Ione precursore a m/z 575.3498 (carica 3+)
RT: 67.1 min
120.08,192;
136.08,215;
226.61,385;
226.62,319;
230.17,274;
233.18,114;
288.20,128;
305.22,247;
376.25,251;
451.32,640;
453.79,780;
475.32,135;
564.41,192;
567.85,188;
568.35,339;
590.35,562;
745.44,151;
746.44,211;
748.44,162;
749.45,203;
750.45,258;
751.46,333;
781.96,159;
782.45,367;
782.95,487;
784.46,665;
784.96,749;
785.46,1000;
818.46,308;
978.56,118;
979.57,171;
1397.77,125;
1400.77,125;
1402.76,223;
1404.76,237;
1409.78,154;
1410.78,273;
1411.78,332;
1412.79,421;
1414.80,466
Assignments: 453.79 = y5++, 451.32 = y1+, 590.35 = b3+, 818.46 = b5+, 376.25 = b1+, 305.22 = intact tag, 564.41 = y2+, 567.85 = y7++, 475.32 = b2+
Best hit: [+304.2071]-AVDIDGERIK[+304.2071] - 0.99
Mods: a TMTpro tag on the N-terminus and a TMTpro tag on K10; Elemental formula: C63[13C]14H132N16[15N]4O23; Error: +8.7 ppm; Bonds covered: 6 of 9; From protein: Ras-related protein Rab-33B (Rab33b, O35963); Order taken from the database: I4-D5, G6-R8

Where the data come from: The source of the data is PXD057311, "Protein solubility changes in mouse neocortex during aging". Biological source: Mus musculus. Sample conditions: run type: fraction series; material: neocortex; fraction: basic pH fraction 64. Proteins were cut into peptides with trypsin. Instrument: Orbitrap Exploris 480 (fragmentation by HCD).